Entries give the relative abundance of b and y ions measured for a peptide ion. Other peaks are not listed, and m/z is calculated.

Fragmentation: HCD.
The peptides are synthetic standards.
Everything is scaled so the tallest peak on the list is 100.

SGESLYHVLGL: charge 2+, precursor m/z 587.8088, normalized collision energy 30
132.102: 39 y1
145.061: 62 b2
189.123: 100 y2
274.103: 49 b3
302.207: 11 y3
351.203: 3 y6^2
361.135: 16 b4
387.674: 9 b7^2
401.276: 3 y4
437.209: 10 b8^2
474.219: 5 b5
538.335: 28 y5
701.398: 46 y6
774.342: 31 b7
814.482: 19 y7
873.410: 56 b8
901.514: 47 y8
986.494: 41 b9
1030.557: 5 y9
1043.516: 16 b10

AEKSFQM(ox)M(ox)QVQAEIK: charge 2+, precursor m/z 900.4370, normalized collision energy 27
147.113: 43 y1
260.197: 86 y2
389.239: 29 y3
416.214: 29 b4
460.277: 57 y4
563.282: 14 b5
588.335: 57 y5
670.802: 14 b11^2
687.404: 14 y6
691.341: 29 b6
706.321: 14 b12^2
770.842: 29 b13^2
800.397: 100 y13^2
815.462: 14 y7
838.376: 14 b7
962.498: 29 y8
1109.533: 29 y9
1212.539: 29 b10
1237.592: 29 y10
1340.597: 29 b11
1384.660: 29 y11
1471.692: 43 y12
1540.677: 29 b13

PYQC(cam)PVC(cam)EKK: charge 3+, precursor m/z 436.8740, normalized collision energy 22
138.108: 8 y2^2
147.113: 8 y1
261.123: 14 b2
275.208: 20 y2
282.644: 9 y4^2
380.705: 20 y6^2
389.182: 12 b3
404.250: 6 y3
460.720: 12 y7^2
524.749: 35 y8^2
549.213: 69 b4
564.281: 100 y4
606.281: 72 y9^2
646.265: 11 b5
663.349: 10 y5
745.334: 10 b6
760.402: 18 y6
905.364: 1 b7
920.433: 7 y7
1034.407: 5 b8

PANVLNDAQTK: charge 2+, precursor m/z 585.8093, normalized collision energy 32
147.113: 26 y1
169.097: 63 b2
248.160: 23 y2
283.140: 98 b3
376.219: 12 y3
382.208: 48 b4
447.256: 29 y4
495.293: 10 b5
562.283: 20 y5
676.326: 60 y6
724.362: 8 b7
789.410: 100 y7
795.400: 4 b8
888.479: 26 y8
923.458: 3 b9
1002.521: 64 y9
1073.559: 46 y10

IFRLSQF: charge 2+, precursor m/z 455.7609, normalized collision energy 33
166.086: 100 y1
261.160: 5 b2
265.676: 2 b4^2
309.192: 4 b5^2
417.261: 33 b3
530.345: 10 b4
617.377: 37 b5
650.362: 55 y5
745.436: 53 b6
797.430: 78 y6